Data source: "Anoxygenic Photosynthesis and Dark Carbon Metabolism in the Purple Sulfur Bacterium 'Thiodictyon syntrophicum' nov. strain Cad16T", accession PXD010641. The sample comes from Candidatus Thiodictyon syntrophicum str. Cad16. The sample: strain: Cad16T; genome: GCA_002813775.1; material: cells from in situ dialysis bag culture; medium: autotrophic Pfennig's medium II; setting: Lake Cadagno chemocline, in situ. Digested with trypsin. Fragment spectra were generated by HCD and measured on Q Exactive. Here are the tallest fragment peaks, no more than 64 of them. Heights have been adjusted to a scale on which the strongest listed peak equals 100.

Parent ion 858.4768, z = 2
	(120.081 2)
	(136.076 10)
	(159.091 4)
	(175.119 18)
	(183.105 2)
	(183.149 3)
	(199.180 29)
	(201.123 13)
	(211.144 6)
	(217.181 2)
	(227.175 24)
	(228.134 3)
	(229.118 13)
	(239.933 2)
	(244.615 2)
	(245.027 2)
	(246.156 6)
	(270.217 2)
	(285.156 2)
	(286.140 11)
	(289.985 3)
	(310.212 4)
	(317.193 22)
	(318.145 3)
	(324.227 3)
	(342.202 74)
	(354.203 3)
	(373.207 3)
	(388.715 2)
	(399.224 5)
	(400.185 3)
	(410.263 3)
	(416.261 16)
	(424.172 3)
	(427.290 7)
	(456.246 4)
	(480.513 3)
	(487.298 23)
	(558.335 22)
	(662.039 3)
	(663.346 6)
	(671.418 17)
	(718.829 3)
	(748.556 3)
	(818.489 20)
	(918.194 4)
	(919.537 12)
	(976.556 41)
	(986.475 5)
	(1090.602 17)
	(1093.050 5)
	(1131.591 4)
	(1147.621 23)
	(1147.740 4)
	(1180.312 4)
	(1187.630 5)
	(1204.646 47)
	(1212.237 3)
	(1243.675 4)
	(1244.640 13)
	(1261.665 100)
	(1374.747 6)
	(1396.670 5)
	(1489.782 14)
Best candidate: LLDLGGGNGTFLAAVAAR (very high)
Modified residues: none
Calculated monoisotopic mass: 1714.9366 Da
Error: +1.4 ppm
From protein: CrtF (crtF, G5CKL6)
Position in protein: 219-236
Species: Candidatus Thiodictyon
Explained peaks: y1 = 175.119, y2 = 246.156, y3 = 317.193, y4 = 416.261, y5 = 487.298, y6 = 558.335, y7 = 671.418, y8 = 818.489, y9 = 919.537, y10 = 976.556, y11 = 1090.602, y12 = 1147.621, y13 = 1204.646, y14 = 1261.665, y15 = 1374.747, y16 = 1489.782, b2 = 227.175, b3 = 342.202, y14-NH3 = 1244.640, a2 = 199.180, internal-LD-CO = 201.123, internal-LGG = 228.134, internal-LD = 229.118, internal-LGGG = 285.156, internal-DLG = 286.140, internal-LDLG = 399.224, F immonium = 120.081